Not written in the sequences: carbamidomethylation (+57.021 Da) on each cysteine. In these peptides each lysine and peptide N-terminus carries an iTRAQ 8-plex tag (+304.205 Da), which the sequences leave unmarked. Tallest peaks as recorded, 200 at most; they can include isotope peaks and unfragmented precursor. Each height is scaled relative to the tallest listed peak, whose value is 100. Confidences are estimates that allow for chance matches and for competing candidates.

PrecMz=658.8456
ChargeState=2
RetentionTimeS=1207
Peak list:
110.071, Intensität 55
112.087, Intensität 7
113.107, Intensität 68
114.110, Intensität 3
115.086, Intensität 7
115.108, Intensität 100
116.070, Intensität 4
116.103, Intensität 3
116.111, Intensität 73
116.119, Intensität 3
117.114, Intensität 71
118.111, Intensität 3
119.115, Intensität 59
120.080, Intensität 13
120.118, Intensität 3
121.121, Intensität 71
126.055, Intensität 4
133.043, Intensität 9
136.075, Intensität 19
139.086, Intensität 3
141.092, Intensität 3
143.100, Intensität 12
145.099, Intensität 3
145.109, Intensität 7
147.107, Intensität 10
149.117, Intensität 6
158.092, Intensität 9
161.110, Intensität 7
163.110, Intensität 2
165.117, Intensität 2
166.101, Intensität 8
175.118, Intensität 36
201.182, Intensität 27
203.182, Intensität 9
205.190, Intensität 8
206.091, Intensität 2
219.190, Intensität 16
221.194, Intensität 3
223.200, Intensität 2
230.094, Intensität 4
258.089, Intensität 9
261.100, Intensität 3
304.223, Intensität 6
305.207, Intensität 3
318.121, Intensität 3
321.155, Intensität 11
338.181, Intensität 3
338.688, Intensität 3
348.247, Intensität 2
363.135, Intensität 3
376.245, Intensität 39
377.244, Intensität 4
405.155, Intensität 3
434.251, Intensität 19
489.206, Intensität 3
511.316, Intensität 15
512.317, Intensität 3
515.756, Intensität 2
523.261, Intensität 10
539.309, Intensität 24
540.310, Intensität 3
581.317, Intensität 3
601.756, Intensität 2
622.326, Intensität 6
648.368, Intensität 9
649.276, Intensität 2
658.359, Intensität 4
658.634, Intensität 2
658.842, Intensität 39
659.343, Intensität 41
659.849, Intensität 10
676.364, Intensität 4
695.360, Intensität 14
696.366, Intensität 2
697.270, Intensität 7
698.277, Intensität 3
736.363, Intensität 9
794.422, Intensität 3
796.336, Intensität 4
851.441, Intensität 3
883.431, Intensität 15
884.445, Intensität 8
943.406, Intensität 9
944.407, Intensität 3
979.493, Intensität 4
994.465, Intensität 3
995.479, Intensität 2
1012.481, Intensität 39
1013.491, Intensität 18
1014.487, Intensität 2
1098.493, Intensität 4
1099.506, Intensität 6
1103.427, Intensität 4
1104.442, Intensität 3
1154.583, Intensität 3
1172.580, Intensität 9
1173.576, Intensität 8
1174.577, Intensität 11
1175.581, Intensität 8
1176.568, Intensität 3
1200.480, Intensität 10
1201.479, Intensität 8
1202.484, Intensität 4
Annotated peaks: 175.12 (y1); 338.18 (y2); 523.26 (y4); 622.33 (y5); 736.36 (y6); 883.43 (y7); 434.25 (b1); 581.32 (b2); 695.36 (b3); 794.42 (b4); 851.44 (b5); 979.49 (b6); 158.09 (y1-NH3); 321.16 (y2-NH3); 658.84 (parent^2); 112.09 (R-NH3 immonium); 136.08 (Y immonium); 113.11 (reporter ion); 114.11 (reporter ion); 115.11 (reporter ion); 116.10 (reporter ion); 116.11 (reporter ion); 116.12 (reporter ion); 117.11 (reporter ion); 118.11 (reporter ion); 119.12 (reporter ion); 120.12 (reporter ion); 121.12 (reporter ion); 659.34 (parent^2+i); 659.85 (parent^2+2i); 696.37 (b3+i)
Sequence: EFNVGQYR, very strong
Molecular formula: C52[13C]7H89N16[15N]O17
Share of listed intensity explained: 56%
Bond coverage: 7 of 7
Residues whose order the peaks leave open: none

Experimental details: Cleaved with trypsin. Run on Q Exactive.